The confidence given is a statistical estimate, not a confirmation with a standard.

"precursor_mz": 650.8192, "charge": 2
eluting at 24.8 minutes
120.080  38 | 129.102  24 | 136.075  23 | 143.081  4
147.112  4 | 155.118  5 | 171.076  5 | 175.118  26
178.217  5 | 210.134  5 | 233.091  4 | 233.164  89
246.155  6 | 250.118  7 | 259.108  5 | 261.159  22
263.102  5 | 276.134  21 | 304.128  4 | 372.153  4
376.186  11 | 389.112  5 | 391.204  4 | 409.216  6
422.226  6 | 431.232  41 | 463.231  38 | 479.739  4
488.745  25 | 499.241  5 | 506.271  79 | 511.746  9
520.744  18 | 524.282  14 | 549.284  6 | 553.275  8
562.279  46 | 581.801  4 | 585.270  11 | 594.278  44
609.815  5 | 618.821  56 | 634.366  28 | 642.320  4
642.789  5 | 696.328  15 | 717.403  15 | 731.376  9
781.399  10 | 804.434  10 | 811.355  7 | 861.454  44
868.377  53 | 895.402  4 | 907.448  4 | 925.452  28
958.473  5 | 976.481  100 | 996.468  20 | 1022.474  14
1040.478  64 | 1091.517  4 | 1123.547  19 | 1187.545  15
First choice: IFDGSM(ox)KPYAR
Reliability: secure, 99%
Molecular formula: C58H89N15O17S
Theoretical neutral mass: 1299.6282 Da
Precursor mass error: -3.3 ppm
Explained intensity: 78%
Stretches of unproven order: G4-S5
Assignments: F immonium at 120.080, Y immonium at 136.075, y1 at 175.118, a2 at 233.164, y2 at 246.155, b2 at 261.159, int. FD at 263.102, int. M(ox)K at 276.134, b3 at 376.186, y6(2+) at 391.204, y3 at 409.216, y8-CH4SO(2+) at 431.232, y8(2+) at 463.231, y9-CH4SO(2+) at 488.745, y4 at 506.271, y9(2+) at 520.744, y10-CH4SO(2+) at 562.279, y10-H2O(2+) at 585.270, y10(2+) at 594.278, prec-CH4SO(2+) at 618.821, y5 at 634.366, y6-CH4SO at 717.403, y6 at 781.399, y7-CH4SO at 804.434, y8-CH4SO at 861.454, y8-H2O at 907.448, y8 at 925.452, y9-CH4SO at 976.481, y9-H2O at 1022.474, y9 at 1040.478, y10-CH4SO at 1123.547, y10 at 1187.545

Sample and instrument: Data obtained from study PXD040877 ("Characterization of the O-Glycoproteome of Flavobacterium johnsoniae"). The sample originates from Flavobacterium johnsoniae UW101. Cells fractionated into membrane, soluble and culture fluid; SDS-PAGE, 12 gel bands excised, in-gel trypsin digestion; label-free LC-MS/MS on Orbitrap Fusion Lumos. The peptides come from proteins digested with trypsin. The instrument used was Orbitrap Fusion Lumos.